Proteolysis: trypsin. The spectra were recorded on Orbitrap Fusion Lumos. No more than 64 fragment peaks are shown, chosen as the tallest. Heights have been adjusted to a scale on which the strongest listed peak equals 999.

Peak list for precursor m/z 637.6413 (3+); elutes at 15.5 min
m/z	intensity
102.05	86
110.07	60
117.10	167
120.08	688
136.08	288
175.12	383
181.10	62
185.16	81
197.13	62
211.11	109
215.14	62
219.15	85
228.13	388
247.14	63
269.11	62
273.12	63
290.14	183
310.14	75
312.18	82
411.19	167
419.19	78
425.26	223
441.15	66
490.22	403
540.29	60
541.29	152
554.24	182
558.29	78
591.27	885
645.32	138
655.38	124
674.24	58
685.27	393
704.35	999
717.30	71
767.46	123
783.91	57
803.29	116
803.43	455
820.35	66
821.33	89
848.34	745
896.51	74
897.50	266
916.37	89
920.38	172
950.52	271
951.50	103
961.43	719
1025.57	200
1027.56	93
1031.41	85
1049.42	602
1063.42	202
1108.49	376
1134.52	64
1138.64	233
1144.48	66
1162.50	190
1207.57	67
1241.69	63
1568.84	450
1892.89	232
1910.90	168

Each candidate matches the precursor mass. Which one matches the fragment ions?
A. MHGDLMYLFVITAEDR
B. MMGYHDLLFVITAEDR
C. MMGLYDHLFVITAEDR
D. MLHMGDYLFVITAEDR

Select A (MHGDLMYLFVITAEDR). b and y ions that find a matching peak: 15 for A, 11 for B, 11 for C and 12 for D.

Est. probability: 99%
Labelled peaks: 102.05 imm. E | 110.07 imm. H | 120.08 imm. F | 136.08 imm. Y | 175.12 y1 | 197.13 internal IT-H2O | 215.14 internal IT | 219.15 internal FV-CO | 247.14 internal FV | 269.11 b2 | 273.12 y2-NH3 | 290.14 y2 | 419.19 y3 | 441.15 b4 | 490.22 y4 | 554.24 b5 | 591.27 y5 | 685.27 b6 | 704.35 y6 | 803.43 y7 | 820.35 a7 | 848.34 b7 | 961.43 b8 | 1108.49 b9 | 1207.57 b10 | 1910.90 parent